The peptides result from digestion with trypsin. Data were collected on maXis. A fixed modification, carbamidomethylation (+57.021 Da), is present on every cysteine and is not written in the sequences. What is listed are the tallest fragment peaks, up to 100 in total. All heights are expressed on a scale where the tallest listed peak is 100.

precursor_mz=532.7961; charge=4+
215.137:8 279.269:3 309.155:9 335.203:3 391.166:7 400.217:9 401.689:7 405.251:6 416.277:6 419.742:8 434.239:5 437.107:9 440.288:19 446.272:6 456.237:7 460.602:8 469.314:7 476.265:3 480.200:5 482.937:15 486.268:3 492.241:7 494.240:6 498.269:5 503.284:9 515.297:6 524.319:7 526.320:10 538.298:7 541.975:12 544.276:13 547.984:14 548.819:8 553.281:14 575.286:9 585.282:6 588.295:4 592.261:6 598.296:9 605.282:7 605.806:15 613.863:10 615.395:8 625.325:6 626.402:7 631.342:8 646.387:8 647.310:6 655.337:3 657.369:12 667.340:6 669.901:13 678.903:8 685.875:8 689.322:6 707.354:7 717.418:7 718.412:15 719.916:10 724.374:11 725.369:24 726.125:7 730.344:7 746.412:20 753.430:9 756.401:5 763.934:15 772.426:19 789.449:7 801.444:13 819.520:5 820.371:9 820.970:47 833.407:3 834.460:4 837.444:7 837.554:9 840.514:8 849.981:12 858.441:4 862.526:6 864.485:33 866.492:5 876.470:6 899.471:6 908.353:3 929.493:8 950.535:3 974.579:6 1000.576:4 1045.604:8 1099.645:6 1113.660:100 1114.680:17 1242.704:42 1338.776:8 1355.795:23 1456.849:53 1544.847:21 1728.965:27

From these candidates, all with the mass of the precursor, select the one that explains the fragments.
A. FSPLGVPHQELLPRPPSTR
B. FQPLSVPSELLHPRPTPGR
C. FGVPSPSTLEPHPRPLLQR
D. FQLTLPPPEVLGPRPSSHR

C.

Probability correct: 0.99
Peak assignments:
| m/z | ion |
|---|---|
| 440.288 | y7^2+ |
| 515.297 | y13^3+ |
| 548.819 | y9-NH3^2+ |
| 625.325 | b12^2+ |
| 626.402 | y5 |
| 719.916 | y12-H2O^2+ |
| 763.934 | y13-NH3^2+ |
| 820.970 | y14^2+ |
| 862.526 | y7-NH3 |
| 864.485 | y15^2+ |
| 1113.660 | y9 |
| 1242.704 | y10 |
| 1338.776 | y11-NH3 |
| 1355.795 | y11 |
| 1456.849 | y12 |